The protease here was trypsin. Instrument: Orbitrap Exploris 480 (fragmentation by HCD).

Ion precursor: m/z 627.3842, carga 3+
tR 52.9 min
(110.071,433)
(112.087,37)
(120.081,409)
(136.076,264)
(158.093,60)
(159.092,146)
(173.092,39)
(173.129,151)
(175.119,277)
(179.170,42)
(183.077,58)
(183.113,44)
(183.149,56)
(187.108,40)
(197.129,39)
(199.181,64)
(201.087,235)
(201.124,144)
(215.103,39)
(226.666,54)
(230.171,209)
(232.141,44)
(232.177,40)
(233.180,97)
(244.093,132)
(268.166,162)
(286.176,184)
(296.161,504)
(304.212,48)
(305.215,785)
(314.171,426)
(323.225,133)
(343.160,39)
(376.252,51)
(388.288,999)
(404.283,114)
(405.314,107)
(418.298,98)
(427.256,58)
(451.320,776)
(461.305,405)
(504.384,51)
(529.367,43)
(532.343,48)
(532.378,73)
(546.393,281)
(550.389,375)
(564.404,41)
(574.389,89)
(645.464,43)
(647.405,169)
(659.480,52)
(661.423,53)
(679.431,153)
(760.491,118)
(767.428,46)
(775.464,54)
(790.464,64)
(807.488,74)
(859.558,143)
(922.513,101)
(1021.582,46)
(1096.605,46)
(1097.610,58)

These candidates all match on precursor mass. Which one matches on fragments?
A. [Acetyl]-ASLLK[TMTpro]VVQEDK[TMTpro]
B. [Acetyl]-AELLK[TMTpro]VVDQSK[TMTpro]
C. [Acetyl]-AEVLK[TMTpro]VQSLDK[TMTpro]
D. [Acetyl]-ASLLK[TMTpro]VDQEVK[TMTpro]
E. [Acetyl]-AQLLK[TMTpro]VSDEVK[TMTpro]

[Acetyl]-ASLLK[TMTpro]VDQEVK[TMTpro], candidate D.

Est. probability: 99%
Marked peaks: y1 (451.320) | y2 (550.389) | y3 (679.431) | y4 (807.488) | y5 (922.513) | y6 (1021.582) | b2 (201.087) | b3 (314.171) | b4 (427.256) | b5 (859.558) | y2-H2O (532.378) | y3-H2O (661.423) | y4-NH3 (790.464) | b2-H2O (183.077) | b3-H2O (296.161) | a2 (173.092) | a3 (286.176) | int VDQ (343.160) | int LK[TMTpro]V (645.464) | int K[TMTpro]VD (647.405) | int LLK[TMTpro] (659.480) | int LK[TMTpro]VD (760.491) | int K[TMTpro]VDQ (775.464) | cleaved tag (305.215)